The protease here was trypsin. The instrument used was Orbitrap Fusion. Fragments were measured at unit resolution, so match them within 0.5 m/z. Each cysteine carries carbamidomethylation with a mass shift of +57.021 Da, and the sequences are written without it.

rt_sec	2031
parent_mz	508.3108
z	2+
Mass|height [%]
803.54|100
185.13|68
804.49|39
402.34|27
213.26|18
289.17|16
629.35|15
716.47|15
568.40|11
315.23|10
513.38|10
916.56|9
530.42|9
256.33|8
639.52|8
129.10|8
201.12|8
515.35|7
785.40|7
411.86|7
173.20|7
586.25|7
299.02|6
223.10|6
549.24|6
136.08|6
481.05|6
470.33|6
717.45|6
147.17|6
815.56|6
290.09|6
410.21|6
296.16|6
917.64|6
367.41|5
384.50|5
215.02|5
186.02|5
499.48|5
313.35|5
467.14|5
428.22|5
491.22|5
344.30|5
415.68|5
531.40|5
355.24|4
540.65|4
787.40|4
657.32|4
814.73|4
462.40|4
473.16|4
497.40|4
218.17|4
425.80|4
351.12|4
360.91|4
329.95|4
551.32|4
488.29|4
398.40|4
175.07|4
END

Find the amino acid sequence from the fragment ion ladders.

From precursor m/z 508.3108 and charge 2+, the neutral mass comes to 1014.607 Da.

y ladder, starting at 19.018 for water plus a proton, read from the C-terminus:
y1 147.17: +128.15 = K/Q
y2 218.17: +71.00 = A
y3 289.17: +71.00 = A
y4 402.34: +113.17 = L/I
y5 530.42: +128.08 = K/Q
y6 629.35: +98.93 = V
y7 716.47: +87.12 = S
y8 803.54: +87.07 = S
y9 916.56: +113.02 = L/I
Delta mass, final y ion to intact peptide (MH+): 99.05 = V

For the matched peptide, VISSVQLAAK, the calculated mass is 1014.607 Da. Note that the steps do not separate L from I or K from Q.

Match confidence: very high
Matched peaks: 147.17 (y1), 185.13 (a2), 213.26 (b2), 218.17 (y2), 289.17 (y3), 315.23 (y6^2), 402.34 (y4), 513.38 (y5-NH3), 530.42 (y5), 629.35 (y6), 716.47 (y7), 717.45 (y7 isotope), 803.54 (y8), 804.49 (y8 isotope), 916.56 (y9), 917.64 (y9 isotope)